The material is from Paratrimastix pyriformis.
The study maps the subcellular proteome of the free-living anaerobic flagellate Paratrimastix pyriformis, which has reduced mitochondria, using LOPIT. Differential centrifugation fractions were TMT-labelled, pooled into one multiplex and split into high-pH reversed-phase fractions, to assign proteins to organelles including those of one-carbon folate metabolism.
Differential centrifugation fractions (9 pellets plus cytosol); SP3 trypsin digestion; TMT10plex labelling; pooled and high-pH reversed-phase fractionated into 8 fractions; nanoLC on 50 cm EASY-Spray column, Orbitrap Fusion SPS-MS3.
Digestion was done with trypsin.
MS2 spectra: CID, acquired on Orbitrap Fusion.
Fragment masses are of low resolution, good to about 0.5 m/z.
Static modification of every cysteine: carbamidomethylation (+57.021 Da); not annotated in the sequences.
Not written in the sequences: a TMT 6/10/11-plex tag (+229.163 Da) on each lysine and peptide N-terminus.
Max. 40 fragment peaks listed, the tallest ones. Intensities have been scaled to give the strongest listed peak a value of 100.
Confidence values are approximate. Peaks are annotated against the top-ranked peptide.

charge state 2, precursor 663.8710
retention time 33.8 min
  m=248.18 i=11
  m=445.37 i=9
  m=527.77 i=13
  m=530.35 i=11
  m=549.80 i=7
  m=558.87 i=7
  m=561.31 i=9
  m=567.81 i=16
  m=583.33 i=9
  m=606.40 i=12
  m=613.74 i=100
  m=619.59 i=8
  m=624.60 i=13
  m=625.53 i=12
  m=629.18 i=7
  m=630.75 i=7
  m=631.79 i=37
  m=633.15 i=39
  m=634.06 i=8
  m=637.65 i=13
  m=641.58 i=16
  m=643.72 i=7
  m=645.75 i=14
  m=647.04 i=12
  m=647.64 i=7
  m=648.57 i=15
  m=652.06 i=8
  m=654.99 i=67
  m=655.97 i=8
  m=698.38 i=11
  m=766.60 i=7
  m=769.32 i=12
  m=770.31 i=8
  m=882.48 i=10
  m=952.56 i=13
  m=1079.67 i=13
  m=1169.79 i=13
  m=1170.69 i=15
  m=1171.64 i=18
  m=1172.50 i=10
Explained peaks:
b2: 445.37
a3: 530.35
y5: 561.31
b4: 629.18
p-H2O++: 654.99
y6: 698.38
b5: 766.60
y7: 769.32
y8: 882.48
b7: 952.56
Best hit: SQIAHGETVR
Reliability: very high, 99%
Other contenders: none close
Modifications: only the fixed ones
Molecular formula: C53[13C]4H96N17[15N]O18
Calculated mass: 1325.7255 Da
Error: +1.5 ppm
Share of listed intensity explained: 24%
Protein match: ornithine carbamoyltransferase (PAPYR_676, M4QW99)
Protein's organism: Paratrimastix pyriformis
Neutral mass: 1325.727 Da
Residues the ladder does not order: S1-Q2, G6-E7, T8-R10